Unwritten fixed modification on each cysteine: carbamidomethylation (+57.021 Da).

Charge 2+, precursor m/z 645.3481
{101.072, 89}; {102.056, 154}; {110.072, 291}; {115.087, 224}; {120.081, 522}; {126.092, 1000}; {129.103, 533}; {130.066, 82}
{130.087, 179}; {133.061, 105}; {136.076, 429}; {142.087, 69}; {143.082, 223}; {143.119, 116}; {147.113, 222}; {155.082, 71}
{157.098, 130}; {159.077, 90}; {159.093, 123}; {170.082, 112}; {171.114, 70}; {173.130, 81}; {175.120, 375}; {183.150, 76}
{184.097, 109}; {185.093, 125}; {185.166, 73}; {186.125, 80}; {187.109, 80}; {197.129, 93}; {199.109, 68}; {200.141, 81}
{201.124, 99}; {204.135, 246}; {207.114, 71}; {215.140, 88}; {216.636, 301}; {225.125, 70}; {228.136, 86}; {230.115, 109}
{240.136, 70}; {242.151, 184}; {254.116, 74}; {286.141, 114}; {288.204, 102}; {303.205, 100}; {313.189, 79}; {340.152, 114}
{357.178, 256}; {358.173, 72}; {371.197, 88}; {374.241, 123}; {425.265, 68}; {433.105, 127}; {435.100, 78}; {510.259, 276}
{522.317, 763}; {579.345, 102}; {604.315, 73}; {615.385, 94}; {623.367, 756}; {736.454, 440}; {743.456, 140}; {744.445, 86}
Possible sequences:
1. [Gln->pyro-Glu]-QLDK[Malonyl]ITPHLR	99%
Modifications: cyclisation to pyroglutamate on the N-terminus and malonylation on K4
Monoisotopic mass: 1288.6776 Da
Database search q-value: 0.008
Precursor neutral mass: 1288.682 Da
Order not shown by the fragments: Q1-L2
Annotation:
* 175.120 = y1
* 288.204 = y2
* 425.265 = y3
* 522.317 = y4
* 623.367 = y5
* 736.454 = y6
* 225.125 = b2
* 340.152 = b3
* 207.114 = b2-H2O
* 197.129 = a2
* 101.072 = immonium Q
* 110.072 = immonium H

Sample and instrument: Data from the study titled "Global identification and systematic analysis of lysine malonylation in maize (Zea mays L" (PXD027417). The sample originates from Zea mays. Sample details: strain: Qingnong-11; material: young leaves; time: four-leaf stage; setting: greenhouse, 25 °C; extract: anti-malonyllysine antibody enrichment of tryptic peptides. Cleaved with trypsin. Spectra were acquired by HCD fragmentation; the instrument was Q Exactive Plus.